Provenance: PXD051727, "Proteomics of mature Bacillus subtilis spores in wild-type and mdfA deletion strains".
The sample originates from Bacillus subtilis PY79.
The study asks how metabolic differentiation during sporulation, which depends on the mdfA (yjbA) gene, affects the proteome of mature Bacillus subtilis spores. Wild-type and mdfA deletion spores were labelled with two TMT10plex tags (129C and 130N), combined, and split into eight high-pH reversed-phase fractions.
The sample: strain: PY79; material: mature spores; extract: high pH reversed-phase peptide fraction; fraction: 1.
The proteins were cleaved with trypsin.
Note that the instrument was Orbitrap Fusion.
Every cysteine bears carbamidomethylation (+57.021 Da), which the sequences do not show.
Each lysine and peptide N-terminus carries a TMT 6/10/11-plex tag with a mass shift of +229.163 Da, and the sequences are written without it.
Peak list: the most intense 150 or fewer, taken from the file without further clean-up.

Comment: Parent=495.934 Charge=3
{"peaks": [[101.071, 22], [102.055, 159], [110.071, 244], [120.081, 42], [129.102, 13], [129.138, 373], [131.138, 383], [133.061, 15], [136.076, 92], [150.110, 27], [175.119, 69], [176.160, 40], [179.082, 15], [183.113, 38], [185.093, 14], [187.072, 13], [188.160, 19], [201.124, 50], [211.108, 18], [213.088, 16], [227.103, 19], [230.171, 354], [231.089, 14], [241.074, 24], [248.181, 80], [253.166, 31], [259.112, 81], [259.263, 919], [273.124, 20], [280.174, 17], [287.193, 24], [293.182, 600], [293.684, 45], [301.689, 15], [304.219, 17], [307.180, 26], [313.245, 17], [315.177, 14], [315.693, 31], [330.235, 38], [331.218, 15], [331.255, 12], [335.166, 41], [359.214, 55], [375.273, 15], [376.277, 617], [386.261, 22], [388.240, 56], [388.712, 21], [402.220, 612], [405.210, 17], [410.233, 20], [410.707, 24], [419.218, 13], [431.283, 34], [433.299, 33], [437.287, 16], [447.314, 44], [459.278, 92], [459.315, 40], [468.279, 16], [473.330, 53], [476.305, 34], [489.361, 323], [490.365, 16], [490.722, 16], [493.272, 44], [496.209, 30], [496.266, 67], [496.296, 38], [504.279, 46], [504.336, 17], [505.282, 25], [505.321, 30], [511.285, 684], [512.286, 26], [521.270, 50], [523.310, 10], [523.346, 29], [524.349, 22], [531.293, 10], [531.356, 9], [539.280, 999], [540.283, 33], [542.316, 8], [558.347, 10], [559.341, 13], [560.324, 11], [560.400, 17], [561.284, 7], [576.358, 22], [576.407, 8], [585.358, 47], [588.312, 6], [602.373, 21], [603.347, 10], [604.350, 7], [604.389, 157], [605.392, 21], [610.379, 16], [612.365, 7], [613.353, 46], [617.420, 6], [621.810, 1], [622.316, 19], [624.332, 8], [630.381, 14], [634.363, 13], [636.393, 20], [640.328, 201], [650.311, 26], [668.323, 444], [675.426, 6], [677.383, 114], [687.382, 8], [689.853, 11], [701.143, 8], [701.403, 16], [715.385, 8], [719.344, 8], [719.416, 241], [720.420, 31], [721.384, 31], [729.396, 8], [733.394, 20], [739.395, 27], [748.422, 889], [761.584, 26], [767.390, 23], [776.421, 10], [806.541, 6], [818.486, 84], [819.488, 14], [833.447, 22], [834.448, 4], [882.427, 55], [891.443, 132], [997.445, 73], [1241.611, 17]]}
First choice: GDHEVN[+0.9840]DIK
Confidence in the match: almost certain
Calculated monoisotopic mass: 1484.7877 Da; Cleavages seen: 8 of 8; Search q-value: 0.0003; Measured neutral mass: 1484.780 Da; Residues the ladder does not order: none
Peak annotations: 376.277: y1, 489.361: y2, 604.389: y3, 719.416: y4, 818.486: y5, 287.193: b1, 402.220: b2, 539.280: b3, 668.323: b4, 767.390: b5, 882.427: b6, 997.445: b7, 701.403: y4-H2O, 521.270: b3-H2O, 650.311: b4-H2O, 511.285: a3, 640.328: a4, 739.395: a5, 102.055: immonium E, 110.071: immonium H, 230.171: whole tag, 129.138: tag reporter, 131.138: tag reporter, 490.365: y2 isotope, 512.286: a3 isotope, 540.283: b3 isotope, 605.392: y3 isotope, 720.420: y4 isotope, 819.488: y5 isotope